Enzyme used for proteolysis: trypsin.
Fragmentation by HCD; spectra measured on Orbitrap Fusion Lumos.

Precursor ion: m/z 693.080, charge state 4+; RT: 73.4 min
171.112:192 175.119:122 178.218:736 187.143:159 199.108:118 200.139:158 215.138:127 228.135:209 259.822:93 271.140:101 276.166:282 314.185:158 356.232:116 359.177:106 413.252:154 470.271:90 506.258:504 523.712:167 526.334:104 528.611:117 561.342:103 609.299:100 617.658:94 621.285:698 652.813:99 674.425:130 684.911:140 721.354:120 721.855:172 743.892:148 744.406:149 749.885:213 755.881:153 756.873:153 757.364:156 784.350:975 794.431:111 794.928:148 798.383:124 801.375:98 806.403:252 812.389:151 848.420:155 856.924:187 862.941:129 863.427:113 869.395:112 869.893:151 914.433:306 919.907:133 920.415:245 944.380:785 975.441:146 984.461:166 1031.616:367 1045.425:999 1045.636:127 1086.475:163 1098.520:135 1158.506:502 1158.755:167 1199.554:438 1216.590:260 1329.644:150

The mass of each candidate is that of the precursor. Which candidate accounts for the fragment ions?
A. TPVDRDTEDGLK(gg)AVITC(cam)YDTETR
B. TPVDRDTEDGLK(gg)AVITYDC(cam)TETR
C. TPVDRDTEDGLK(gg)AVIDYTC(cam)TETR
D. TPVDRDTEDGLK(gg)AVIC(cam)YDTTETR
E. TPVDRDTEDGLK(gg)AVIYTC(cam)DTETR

A, which is TPVDRDTEDGLK(gg)AVITC(cam)YDTETR. Count the b and y ions that match: 16 for A, 14 for B, 13 for C, 13 for D and 14 for E.

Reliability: near certain, 99%
Peak identities:
ion	m/z
a2	171.112
y1	175.119
internal-IT-CO	187.143
b2	199.108
internal-IT	215.138
y2	276.166
internal-K(gg)A	314.185
internal-LK(gg)	356.232
internal-GLK(gg)	413.252
y4	506.258
internal-LK(gg)AV	526.334
y5	621.285
b12(2+)	721.354
b12(2+)+i	721.855
b13(2+)	756.873
y6	784.350
b14(2+)	806.403
b15(2+)	862.941
b8	914.433
y7	944.380
y8	1045.425
b10	1086.475
y9	1158.506
b11	1199.554